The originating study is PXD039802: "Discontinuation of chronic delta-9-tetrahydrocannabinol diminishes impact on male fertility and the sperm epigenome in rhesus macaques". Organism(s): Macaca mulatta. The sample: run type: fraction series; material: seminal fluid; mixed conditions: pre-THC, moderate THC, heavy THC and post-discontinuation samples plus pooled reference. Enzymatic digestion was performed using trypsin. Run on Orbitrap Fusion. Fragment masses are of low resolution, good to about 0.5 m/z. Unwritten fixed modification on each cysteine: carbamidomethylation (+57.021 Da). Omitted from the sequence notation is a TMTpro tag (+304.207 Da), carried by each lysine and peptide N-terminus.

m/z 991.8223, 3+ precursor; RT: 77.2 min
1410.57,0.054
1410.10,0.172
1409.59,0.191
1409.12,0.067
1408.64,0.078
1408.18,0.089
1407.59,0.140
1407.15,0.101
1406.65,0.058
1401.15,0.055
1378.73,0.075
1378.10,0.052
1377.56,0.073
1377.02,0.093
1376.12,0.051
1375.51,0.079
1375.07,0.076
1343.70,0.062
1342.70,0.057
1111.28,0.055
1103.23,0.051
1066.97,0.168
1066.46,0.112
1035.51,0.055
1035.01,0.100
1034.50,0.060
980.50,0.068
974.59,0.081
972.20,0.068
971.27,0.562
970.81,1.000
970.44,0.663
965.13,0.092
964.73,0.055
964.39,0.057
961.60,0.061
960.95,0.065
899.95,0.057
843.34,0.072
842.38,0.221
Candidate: LCTVATLRETYGEM(ox)ADCCAK - tentative, 60%
Measured neutral mass: 2972.445 Da
Interpreted peaks: y4 842.38; y4 isotope 843.34; b13++ 899.95; b16++ 1066.97